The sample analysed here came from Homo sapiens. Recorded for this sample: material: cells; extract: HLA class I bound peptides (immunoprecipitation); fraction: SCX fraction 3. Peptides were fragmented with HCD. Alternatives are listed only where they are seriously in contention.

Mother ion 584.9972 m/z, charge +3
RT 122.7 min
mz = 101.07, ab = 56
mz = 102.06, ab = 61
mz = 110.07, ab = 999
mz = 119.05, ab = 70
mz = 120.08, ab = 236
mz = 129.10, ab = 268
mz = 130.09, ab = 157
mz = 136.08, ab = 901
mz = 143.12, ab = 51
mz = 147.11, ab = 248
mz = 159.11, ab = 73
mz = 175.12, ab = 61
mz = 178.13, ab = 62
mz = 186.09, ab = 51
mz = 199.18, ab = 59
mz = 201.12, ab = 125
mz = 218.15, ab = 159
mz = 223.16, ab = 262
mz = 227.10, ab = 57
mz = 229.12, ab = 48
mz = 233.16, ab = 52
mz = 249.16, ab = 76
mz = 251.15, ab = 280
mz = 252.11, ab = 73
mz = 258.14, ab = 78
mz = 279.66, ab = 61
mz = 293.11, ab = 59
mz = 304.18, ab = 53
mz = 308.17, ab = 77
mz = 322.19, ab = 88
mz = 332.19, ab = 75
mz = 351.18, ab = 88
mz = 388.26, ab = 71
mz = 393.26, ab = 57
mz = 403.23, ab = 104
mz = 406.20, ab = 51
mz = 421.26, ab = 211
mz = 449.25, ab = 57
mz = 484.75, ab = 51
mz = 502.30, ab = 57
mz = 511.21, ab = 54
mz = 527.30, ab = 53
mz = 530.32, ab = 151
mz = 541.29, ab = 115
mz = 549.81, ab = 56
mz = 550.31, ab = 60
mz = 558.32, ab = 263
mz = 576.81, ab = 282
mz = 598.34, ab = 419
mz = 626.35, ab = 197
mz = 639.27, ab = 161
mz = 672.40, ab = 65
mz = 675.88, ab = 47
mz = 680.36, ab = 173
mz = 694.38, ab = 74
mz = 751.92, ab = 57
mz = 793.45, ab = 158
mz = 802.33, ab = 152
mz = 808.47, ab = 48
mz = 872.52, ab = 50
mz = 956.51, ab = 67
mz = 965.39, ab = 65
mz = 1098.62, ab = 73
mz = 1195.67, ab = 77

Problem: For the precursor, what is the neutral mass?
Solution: Neutral mass: 1751.970 Da; formula: (m/z − 1.00728) × 3.

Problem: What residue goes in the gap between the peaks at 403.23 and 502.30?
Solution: Observed 99.07, residue mass 99.07, matched to valine (V).

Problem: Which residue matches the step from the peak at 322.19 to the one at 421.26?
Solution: Taking the difference yields 99.07, in agreement with valine (V), residue mass 99.07.

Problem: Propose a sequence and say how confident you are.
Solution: {"HLAVHPPESLAVVANAK": 0.99}

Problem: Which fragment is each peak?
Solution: 102.06 is imm. E; 110.07 is imm. H; 129.10 is y1-H2O; 130.09 is y1-NH3; 147.11 is y1; 186.09 is AN internal; 201.12 is y2-NH3; 218.15 is y2; 223.16 is a2; 227.10 is PE internal; 251.15 is b2; 279.66 is b5²⁺; 304.18 is b3-H2O; 308.17 is AVH internal; 322.19 is b3; 332.19 is y3; 393.26 is a4; 403.23 is y4; 421.26 is b4; 484.75 is b9²⁺; 502.30 is y5; 530.32 is a5; 541.29 is b10²⁺; 549.81 is y11²⁺; 550.31 is y11²⁺ M+1; 558.32 is b5; 576.81 is b11²⁺; 598.34 is y12²⁺; 626.35 is b12²⁺; 672.40 is y7; 675.88 is b13²⁺; 751.92 is y15²⁺; 808.47 is y16²⁺; 872.52 is y9; 1098.62 is y11; 1195.67 is y12